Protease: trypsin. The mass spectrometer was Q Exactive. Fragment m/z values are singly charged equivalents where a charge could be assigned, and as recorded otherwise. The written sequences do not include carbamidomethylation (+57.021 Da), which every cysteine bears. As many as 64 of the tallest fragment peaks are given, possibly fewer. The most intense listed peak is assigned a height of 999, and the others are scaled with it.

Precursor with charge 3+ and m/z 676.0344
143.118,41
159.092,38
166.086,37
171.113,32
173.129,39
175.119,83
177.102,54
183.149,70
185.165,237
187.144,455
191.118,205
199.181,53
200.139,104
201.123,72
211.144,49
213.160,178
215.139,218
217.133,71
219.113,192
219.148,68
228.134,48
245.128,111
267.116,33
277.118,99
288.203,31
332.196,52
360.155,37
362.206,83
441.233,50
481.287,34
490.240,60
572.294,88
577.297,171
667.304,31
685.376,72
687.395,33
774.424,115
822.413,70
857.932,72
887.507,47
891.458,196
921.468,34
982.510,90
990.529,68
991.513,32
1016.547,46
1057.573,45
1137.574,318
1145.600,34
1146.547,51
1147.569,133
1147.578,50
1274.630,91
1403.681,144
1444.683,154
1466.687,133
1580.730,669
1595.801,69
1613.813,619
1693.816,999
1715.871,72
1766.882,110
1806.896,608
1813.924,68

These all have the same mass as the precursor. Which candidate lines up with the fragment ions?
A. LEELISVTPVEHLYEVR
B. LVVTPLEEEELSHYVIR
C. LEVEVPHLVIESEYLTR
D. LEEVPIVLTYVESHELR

LVVTPLEEEELSHYVIR, candidate B. b and y ion matches: 2 for A, 13 for B, 1 for C and 2 for D.

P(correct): 0.99
Ions assigned: 1613.81 is y13 | 185.17 is a2 | 213.16 is b2 | 1403.68 is y11 | 774.42 is y6 | 1274.63 is y10 | 572.29 is y14^3 | 175.12 is y1 | 857.93 is y14^2 | 1595.80 is y13-18 | 1813.92 is y15 | 441.23 is internal-TPLE | 887.51 is y7 | 1016.55 is y8 | 1145.60 is y9 | 687.40 is y5 | 288.20 is y2